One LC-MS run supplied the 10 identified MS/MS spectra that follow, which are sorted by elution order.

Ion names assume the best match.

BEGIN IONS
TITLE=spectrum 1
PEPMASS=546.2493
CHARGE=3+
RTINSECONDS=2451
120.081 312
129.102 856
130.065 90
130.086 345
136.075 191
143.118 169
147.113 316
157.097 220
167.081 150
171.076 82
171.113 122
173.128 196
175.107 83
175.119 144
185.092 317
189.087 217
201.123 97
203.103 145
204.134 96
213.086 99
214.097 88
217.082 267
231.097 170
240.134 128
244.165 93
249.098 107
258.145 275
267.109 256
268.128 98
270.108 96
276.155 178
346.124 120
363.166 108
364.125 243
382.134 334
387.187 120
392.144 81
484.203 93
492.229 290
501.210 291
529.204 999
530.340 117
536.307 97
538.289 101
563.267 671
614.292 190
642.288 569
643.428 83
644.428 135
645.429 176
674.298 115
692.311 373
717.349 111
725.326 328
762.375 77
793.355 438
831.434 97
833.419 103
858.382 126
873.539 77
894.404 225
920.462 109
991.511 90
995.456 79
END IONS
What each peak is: 147.11 is y(1); 276.16 is y(2); 203.10 is y(3)++; 492.23 is y(4); 563.27 is y(5); 692.31 is y(6); 793.36 is y(7); 894.40 is y(8); 995.46 is y(9); 267.11 is b(2); 382.13 is b(3); 529.20 is b(4); 642.29 is b(5); 129.10 is y(1)-H2O; 130.09 is y(1)-NH3; 258.15 is y(2)-H2O; 387.19 is y(3)-H2O; 674.30 is y(6)-H2O; 249.10 is b(2)-H2O; 364.13 is b(3)-H2O; 725.33 is b(6)-H2O; 363.17 is b(6)-H2O++; 501.21 is a(4); 614.29 is a(5); 189.09 is SE-CO internal; 213.09 is TE-H2O internal; 217.08 is SE internal; 231.10 is TE internal; 346.12 is SEE internal; 392.14 is EDF internal; 120.08 is imm(F)
Rank 1: HEDFLTTTEASEEK
Assignment confidence: 99%
Other candidates: nothing close

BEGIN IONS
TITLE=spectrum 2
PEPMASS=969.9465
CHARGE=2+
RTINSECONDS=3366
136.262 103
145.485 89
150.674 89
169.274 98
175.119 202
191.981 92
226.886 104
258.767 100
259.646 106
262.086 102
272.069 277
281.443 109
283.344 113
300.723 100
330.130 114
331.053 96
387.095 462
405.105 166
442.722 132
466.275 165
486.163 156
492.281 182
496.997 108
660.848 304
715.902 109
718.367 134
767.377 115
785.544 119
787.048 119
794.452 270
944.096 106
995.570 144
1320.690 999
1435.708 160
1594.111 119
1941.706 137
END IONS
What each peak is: 175.12 is y(1); 466.28 is y(3); 794.45 is y(6); 1320.69 is y(11); 660.85 is y(11)++; 1435.71 is y(12); 718.37 is y(12)++; 405.11 is b(3); 272.07 is b(2)-H2O; 387.10 is b(3)-H2O; 486.16 is b(4)-H2O; 262.09 is a(2); 330.13 is DVD internal
Rank 1: EC[Carbamidomethyl]DVDPNDTVNTIYKR
Assignment confidence: 90%
Other candidates: nothing close

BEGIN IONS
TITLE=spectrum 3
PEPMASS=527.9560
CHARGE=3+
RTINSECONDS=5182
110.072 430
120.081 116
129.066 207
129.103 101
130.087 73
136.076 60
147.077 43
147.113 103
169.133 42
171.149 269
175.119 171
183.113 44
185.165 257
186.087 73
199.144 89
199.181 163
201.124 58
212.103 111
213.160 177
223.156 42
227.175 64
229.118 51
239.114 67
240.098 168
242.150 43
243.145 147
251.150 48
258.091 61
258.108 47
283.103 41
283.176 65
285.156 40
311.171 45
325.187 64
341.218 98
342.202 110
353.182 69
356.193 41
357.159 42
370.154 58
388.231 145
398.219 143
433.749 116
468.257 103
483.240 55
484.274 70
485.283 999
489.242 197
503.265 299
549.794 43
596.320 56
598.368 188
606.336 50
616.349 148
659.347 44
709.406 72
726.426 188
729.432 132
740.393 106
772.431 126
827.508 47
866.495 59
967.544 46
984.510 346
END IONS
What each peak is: 147.11 is y(1); 503.27 is y(4); 616.35 is y(5); 729.43 is y(6); 866.50 is y(7); 433.75 is y(7)++; 967.54 is y(8); 549.79 is y(9)++; 606.34 is y(10)++; 258.11 is b(2); 484.27 is b(4); 129.10 is y(1)-H2O; 130.09 is y(1)-NH3; 240.10 is b(2)-H2O; 353.18 is b(3)-H2O; 357.16 is PC[Carbamidomethyl]V internal; 370.15 is MTH internal; 483.24 is IMTH internal; 110.07 is imm(H)
Rank 1: EQIIMTHILPC[Carbamidomethyl]VK
Assignment confidence: 99%
Other candidates: nothing close
Likely also present: IVEVGQNLQIPGGVR, 3+, precursor 526.97. Ions: 175.12 is y(1); 213.16 is b(2); 342.20 is b(3); 388.23 is y(4); 485.28 is y(5); 598.37 is y(6); 726.43 is y(7); 740.39 is b(7)

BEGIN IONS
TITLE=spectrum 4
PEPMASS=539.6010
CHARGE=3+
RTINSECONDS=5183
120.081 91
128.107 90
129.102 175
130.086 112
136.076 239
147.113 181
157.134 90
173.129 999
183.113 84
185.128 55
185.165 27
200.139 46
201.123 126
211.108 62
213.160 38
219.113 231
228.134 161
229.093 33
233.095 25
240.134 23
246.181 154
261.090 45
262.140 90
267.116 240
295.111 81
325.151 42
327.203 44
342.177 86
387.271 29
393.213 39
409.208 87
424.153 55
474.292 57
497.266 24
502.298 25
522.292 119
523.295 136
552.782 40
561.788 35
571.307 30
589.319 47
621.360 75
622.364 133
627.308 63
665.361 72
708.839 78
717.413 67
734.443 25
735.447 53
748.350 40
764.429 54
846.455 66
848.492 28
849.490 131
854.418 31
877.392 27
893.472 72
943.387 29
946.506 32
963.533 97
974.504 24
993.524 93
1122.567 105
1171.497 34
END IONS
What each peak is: 147.11 is y(1); 246.18 is y(2); 474.29 is y(4); 589.32 is y(5); 717.41 is y(6); 846.46 is y(7); 993.52 is y(8); 497.27 is y(8)++; 1122.57 is y(9); 561.79 is y(9)++; 627.31 is y(10)++; 708.84 is y(11)++; 201.12 is b(2); 129.10 is y(1)-H2O; 130.09 is y(1)-NH3; 571.31 is y(5)-H2O; 552.78 is y(9)-H2O++; 183.11 is b(2)-H2O; 173.13 is a(2); 233.10 is ME-CO internal; 261.09 is ME internal; 267.12 is YM-CO internal; 295.11 is YM internal; 424.15 is YME internal; 120.08 is imm(F); 136.08 is imm(Y)
Rank 1: SIYMEFEKDVEVK
Assignment confidence: 99%
Other candidates: nothing close
Likely also present: LNNLVLFDK, 2+, precursor 538.31. Ions: 228.13 is b(2); 262.14 is y(2); 342.18 is b(3); 409.21 is y(3); 522.29 is y(4); 621.36 is y(5); 734.44 is y(6); 848.49 is y(7)

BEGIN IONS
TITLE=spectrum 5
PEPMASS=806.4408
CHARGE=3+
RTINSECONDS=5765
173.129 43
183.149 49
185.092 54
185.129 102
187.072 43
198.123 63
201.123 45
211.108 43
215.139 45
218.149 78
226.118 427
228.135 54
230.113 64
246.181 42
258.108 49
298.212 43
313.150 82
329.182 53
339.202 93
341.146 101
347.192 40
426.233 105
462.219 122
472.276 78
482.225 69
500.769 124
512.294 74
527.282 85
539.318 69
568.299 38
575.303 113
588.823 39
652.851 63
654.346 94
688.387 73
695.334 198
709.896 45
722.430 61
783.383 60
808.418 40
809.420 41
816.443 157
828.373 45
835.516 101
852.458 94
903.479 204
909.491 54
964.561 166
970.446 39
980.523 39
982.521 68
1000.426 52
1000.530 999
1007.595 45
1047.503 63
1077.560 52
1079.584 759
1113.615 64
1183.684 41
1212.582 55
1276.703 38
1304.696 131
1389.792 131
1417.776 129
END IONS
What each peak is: 218.15 is y(2); 347.19 is y(3); 462.22 is y(4); 575.30 is y(5); 688.39 is y(6); 816.44 is y(8); 903.48 is y(9); 1000.53 is y(10); 500.77 is y(10)++; 1113.62 is y(11); 228.14 is b(2); 512.29 is b(4); 722.43 is b(6); 835.52 is b(7); 964.56 is b(8); 1079.58 is b(9); 588.82 is b(10)++; 1304.70 is b(11); 652.85 is b(11)++; 1417.78 is b(12); 201.12 is y(2)-NH3; 329.18 is y(3)-H2O; 982.52 is y(10)-H2O; 783.38 is y(15)-NH3++; 211.11 is b(2)-NH3; 1276.70 is a(11); 1389.79 is a(12); 185.09 is PS internal; 185.13 is AL internal; 198.12 is PQ-CO internal; 226.12 is PQ internal; 298.21 is ALI internal; 313.15 is PSGA internal; 339.20 is PQL internal; 341.15 is DPQ internal; 426.23 is QLPS internal; 539.32 is PSGALI internal; 568.30 is PLLED internal
Rank 1: VQQRPLLEDPQLPSGALIDEAK
Assignment confidence: 99%
Other candidates: nothing close

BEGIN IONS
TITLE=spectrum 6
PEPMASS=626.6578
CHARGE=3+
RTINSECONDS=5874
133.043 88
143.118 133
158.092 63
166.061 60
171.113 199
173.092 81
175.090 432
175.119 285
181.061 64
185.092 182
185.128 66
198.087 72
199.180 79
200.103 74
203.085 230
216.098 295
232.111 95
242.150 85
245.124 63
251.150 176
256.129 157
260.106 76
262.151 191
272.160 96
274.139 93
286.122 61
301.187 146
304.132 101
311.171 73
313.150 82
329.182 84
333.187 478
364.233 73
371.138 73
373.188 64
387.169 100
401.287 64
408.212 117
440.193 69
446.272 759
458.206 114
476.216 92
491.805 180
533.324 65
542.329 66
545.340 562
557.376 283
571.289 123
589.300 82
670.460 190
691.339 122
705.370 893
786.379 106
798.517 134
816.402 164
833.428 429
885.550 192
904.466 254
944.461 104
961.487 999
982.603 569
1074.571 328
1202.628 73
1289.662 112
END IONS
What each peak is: 175.12 is y(1); 262.15 is y(2); 333.19 is y(3); 446.27 is y(4); 545.34 is y(5); 705.37 is y(6); 833.43 is y(7); 904.47 is y(8); 961.49 is y(9); 1074.57 is y(10); 1202.63 is y(11); 1289.66 is y(12); 203.09 is b(2); 304.13 is b(3); 476.22 is b(5); 589.30 is b(6); 158.09 is y(1)-NH3; 245.12 is y(2)-NH3; 816.40 is y(7)-NH3; 408.21 is y(7)-H2O++; 944.46 is y(9)-NH3; 286.12 is b(3)-H2O; 387.17 is b(4)-H2O; 458.21 is b(5)-H2O; 571.29 is b(6)-H2O; 786.38 is b(8)-H2O; 175.09 is a(2); 143.12 is LG-CO internal; 171.11 is LG internal; 173.09 is TA internal; 185.13 is AL internal; 198.09 is SQ-H2O internal; 200.10 is AQ internal; 216.10 is SQ internal; 232.11 is C[Carbamidomethyl]V-CO internal; 242.15 is QL internal; 256.13 is TTA-H2O internal; 260.11 is C[Carbamidomethyl]V internal; 272.16 is ALS internal; 274.14 is TTA internal; 311.17 is LSQ-H2O internal; 329.18 is LSQ internal; 373.19 is C[Carbamidomethyl]VI internal; 133.04 is imm(C(cam))
Rank 1: AMTTALSQLGAQC[Carbamidomethyl]VIASR
Assignment confidence: 99%
Other candidates: nothing close

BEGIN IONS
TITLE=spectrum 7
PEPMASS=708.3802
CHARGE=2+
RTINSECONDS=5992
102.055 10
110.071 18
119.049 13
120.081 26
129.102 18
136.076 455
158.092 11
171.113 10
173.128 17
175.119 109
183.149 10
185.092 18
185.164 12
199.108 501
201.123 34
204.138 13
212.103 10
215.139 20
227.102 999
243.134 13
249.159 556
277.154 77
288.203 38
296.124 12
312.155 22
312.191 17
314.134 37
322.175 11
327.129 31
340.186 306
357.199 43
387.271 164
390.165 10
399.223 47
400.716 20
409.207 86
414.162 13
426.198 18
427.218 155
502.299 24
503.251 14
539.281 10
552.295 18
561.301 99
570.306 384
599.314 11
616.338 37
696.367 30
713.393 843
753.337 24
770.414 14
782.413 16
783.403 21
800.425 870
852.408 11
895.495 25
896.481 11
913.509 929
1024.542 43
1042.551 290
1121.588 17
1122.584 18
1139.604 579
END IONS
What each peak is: 175.12 is y(1); 288.20 is y(2); 387.27 is y(3); 502.30 is y(4); 713.39 is y(6); 357.20 is y(6)++; 400.72 is y(7)++; 913.51 is y(8); 1042.55 is y(9); 1139.60 is y(10); 570.31 is y(10)++; 277.15 is b(2); 503.25 is b(4); 616.34 is b(5); 800.43 is b(7); 158.09 is y(1)-NH3; 599.31 is y(5)-NH3; 696.37 is y(6)-NH3; 783.40 is y(7)-NH3; 895.50 is y(8)-H2O; 896.48 is y(8)-NH3; 1024.54 is y(9)-H2O; 1121.59 is y(10)-H2O; 1122.58 is y(10)-NH3; 561.30 is y(10)-H2O++; 782.41 is b(7)-H2O; 249.16 is a(2); 173.13 is LS-CO internal; 185.09 is SP internal; 199.11 is PE-CO internal; 201.12 is LS internal; 212.10 is PN internal; 215.14 is EL-CO internal; 227.10 is PE internal; 243.13 is EL internal; 322.18 is IPE-H2O internal; 327.13 is PND internal; 340.19 is IPE internal; 414.16 is SPND internal; 426.20 is PNDV internal; 427.22 is PELS internal; 539.28 is PNDVL internal; 102.06 is imm(E); 136.08 is imm(Y)
Rank 1: YIPELSPNDVLR
Assignment confidence: 99%
Other candidates: nothing close

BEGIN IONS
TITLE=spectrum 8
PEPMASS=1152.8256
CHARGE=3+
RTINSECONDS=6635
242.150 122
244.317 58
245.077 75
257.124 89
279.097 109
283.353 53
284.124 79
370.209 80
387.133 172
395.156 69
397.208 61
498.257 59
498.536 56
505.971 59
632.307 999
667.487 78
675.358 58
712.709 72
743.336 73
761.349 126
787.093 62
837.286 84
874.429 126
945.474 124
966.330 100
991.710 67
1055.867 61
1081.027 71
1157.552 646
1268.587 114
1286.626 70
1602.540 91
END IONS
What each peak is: 632.31 is y(5); 761.35 is y(6); 874.43 is y(7); 945.47 is y(8); 1157.55 is y(10); 279.10 is b(2); 837.29 is b(8); 966.33 is b(9); 1602.54 is b(14); 743.34 is y(6)-H2O; 1268.59 is y(11)-NH3; 242.15 is QL internal; 245.08 is DE internal; 257.12 is QQ internal; 284.12 is PDA internal; 370.21 is QLQ internal; 387.13 is PEC[Carbamidomethyl] internal; 397.21 is PDAL internal
Rank 1: YDEEGGGEEDQDYDLSQLQQPDALEPEC[Carbamidomethyl]VK
Assignment confidence: 90%
Other candidates: nothing close

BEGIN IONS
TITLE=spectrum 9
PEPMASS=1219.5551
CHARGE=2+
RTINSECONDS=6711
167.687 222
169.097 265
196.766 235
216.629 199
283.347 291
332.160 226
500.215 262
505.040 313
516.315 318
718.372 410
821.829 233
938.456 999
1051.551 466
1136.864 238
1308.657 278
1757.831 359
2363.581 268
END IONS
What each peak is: 516.32 is y(4); 718.37 is y(6); 938.46 is y(8); 1051.55 is y(9); 1308.66 is y(11); 1757.83 is y(15); 500.22 is b(5)-H2O; 169.10 is PA internal; 332.16 is YPA internal
Rank 1: EGYPAYTTSC[Carbamidomethyl]AWLGYSDQQLK
Assignment confidence: 90%
Other candidates: nothing close

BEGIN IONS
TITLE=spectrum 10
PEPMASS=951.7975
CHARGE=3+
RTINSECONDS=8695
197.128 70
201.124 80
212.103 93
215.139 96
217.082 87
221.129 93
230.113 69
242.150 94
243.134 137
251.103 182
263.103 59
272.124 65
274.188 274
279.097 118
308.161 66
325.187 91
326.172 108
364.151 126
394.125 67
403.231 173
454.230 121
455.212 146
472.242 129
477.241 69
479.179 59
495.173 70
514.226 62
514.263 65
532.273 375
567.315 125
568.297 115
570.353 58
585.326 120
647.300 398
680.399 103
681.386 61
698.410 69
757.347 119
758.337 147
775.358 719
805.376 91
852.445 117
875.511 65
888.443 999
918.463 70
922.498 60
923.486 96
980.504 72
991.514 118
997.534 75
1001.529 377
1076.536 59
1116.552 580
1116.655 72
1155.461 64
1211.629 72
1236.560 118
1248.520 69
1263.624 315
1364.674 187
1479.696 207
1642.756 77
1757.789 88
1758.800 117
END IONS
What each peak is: 274.19 is y(2); 403.23 is y(3); 532.27 is y(4); 647.30 is y(5); 775.36 is y(6); 888.44 is y(7); 1001.53 is y(8); 1116.55 is y(9); 1263.62 is y(10); 1364.67 is y(11); 1479.70 is y(12); 1642.76 is y(13); 1757.79 is y(14); 230.11 is b(2); 472.24 is b(4); 585.33 is b(5); 698.41 is b(6); 997.53 is b(10); 1211.63 is b(12); 514.26 is y(4)-H2O; 757.35 is y(6)-H2O; 758.34 is y(6)-NH3; 212.10 is b(2)-H2O; 325.19 is b(3)-H2O; 326.17 is b(3)-NH3; 454.23 is b(4)-H2O; 455.21 is b(4)-NH3; 567.32 is b(5)-H2O; 568.30 is b(5)-NH3; 680.40 is b(6)-H2O; 681.39 is b(6)-NH3; 852.45 is b(8)-NH3; 922.50 is b(9)-H2O; 923.49 is b(9)-NH3; 980.50 is b(10)-NH3; 197.13 is TL-H2O internal; 215.14 is TL internal; 217.08 is DT internal; 242.15 is LQ internal; 243.13 is LE internal; 251.10 is DY-CO internal; 263.10 is FD internal; 272.12 is GVD internal; 279.10 is DY internal; 364.15 is DTF internal; 394.13 is DYD internal; 479.18 is DTFD internal; 495.17 is DYDT internal; 1758.80 is y(14) 13C
Rank 1: QTLELLNGAGVDYDTFDILQDEEVR
Assignment confidence: 99%
Other candidates: nothing close

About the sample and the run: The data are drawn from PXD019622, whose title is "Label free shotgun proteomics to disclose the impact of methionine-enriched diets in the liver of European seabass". The sample was obtained from Dicentrarchus labrax. Sample conditions: material: liver; time: 85 days of feeding. Enzymatic digestion was performed using trypsin. Note that the instrument was Q Exactive.